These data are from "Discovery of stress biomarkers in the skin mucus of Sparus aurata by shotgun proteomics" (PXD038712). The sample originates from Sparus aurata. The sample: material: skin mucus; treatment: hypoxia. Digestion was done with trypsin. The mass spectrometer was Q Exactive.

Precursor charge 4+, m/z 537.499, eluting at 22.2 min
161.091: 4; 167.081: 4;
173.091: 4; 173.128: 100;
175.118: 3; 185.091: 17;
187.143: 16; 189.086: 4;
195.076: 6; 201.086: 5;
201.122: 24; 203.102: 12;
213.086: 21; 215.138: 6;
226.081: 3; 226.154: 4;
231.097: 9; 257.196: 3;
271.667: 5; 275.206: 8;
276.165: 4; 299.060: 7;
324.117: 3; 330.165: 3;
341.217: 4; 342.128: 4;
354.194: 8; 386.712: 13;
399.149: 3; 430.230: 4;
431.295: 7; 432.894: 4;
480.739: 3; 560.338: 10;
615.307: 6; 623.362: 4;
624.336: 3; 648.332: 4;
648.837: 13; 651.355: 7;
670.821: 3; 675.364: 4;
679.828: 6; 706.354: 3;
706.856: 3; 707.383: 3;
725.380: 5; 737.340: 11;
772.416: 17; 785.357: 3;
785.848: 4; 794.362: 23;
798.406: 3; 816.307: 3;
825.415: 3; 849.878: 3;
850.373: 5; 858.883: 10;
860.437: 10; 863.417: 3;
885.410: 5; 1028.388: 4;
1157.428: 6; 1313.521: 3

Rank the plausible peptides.
SLETENDEDRGEPDEGVKK, probability 99%

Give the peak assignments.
{"a2+": 173.128, "int(PD-CO)": 185.091, "b2+": 201.122, "int(ET-CO)": 203.102, "int(PD)": 213.086, "int(ET)": 231.097, "y2-H2O+": 257.196, "y5-H2O++": 271.667, "y2+": 275.206, "int(EPD-H2O)": 324.117, "b3+": 330.165, "int(EPD)": 342.128, "y7++": 386.712, "int(GEPD)": 399.149, "y4+": 431.295, "y5+": 560.338, "y11++": 615.307, "y12-H2O++": 670.821, "y6+": 675.364, "y12++": 679.828, "y13++": 737.340, "y7+": 772.416, "y14-H2O++": 785.357, "y14-NH3++": 785.848, "y14++": 794.362, "y15-H2O++": 849.878, "y15-NH3++": 850.373, "y15++": 858.883}